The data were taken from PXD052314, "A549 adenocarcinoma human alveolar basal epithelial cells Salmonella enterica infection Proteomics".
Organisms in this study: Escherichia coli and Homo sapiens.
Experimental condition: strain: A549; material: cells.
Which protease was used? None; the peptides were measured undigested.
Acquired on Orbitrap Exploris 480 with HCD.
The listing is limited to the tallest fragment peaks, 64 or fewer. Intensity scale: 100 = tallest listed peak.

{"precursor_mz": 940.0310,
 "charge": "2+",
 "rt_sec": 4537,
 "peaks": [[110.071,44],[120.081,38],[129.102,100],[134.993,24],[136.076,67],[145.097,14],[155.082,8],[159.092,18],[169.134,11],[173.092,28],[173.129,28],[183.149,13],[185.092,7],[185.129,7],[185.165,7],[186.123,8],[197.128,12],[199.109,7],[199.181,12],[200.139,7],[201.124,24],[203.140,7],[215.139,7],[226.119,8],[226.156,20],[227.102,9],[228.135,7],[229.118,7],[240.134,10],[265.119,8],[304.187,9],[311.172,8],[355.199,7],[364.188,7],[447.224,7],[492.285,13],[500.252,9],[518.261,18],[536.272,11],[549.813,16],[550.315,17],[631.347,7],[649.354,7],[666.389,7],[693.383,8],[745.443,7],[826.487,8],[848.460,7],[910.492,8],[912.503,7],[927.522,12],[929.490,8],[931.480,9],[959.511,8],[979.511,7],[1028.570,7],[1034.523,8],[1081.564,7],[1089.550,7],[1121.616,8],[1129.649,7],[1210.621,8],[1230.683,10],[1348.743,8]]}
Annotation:
203.14,y2 +AL
304.19,y3 +T
1129.65,y11
201.12,b2 +SL
364.19,b3 +Y
536.27,b5 +TA
649.35,b6 +L
979.51,b9 +TTQ
1348.74,b12 +QKL
185.13,y2-H2O
447.22,b4-H2O
518.26,b5-H2O
631.35,b6-H2O
1089.55,b10-H2O
173.13,a2
228.14,internal-AGV
136.08,Imm-Y
Proposed peptide: SLYTALTTQQKLAGVTAL
Confidence in the match: high, 99%
Close rivals: none close
PTMs: none
Formula: C84H143N21O27
Error: +0.6 ppm
Source protein: Acyl-protein thioesterase 1 (LYPLA1, O75608)
Protein positions: 125-142
Protein's organism: Homo sapiens
Precursor neutral mass: 1878.047 Da
Order not fixed by the main ion series: S1-L2, T4-A5, T8-Q9, Q10-L12, A13-V15, A17-L18